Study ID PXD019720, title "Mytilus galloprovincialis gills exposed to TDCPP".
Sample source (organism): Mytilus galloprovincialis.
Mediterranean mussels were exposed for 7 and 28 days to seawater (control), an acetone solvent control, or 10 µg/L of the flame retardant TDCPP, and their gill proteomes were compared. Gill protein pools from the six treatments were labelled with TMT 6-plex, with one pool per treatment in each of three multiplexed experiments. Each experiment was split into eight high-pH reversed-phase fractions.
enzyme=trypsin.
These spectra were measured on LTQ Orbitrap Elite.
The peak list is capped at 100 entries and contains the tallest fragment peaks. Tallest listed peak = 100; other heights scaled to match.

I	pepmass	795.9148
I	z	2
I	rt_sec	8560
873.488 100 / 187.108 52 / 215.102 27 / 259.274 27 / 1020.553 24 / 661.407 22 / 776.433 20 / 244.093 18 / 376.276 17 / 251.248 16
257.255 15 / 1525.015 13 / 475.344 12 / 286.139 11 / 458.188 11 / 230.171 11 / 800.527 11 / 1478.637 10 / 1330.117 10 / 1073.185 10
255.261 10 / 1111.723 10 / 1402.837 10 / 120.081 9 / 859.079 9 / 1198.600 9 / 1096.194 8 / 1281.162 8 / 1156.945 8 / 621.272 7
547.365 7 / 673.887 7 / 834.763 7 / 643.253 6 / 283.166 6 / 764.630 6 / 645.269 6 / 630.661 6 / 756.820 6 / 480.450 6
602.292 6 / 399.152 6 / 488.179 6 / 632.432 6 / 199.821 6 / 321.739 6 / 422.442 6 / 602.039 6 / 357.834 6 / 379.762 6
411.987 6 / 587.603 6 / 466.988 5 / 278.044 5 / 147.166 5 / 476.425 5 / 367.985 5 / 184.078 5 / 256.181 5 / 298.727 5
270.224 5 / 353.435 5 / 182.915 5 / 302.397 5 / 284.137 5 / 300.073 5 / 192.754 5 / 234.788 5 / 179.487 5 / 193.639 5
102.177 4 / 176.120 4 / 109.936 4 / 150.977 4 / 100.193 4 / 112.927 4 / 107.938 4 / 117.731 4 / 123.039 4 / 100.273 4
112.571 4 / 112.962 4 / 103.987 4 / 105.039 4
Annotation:
ion	m/z
y1	376.276
y2	475.344
y4	661.407
y5	776.433
y6	873.488
y7	1020.553
b2	215.102
b3	286.139
b5	458.188
a2	187.108
internal AGD	244.093
internal PDGE	399.152
imm F	120.081
tag ion	230.171
Interpretation: DVAGDIFPDGEVK(tmt), confident
PTMs: a TMT 6/10/11-plex tag on K13 | Elemental formula: C68[13C]4H112N15[15N]O24 | Calculated mass: 1589.8140 Da | Explained intensity: 42% | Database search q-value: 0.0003 | Organism: Mytilus galloprovincialis | Observed mass: 1589.815 Da | Stretches of unproven order: D1-V2, G4-D5, G10-E11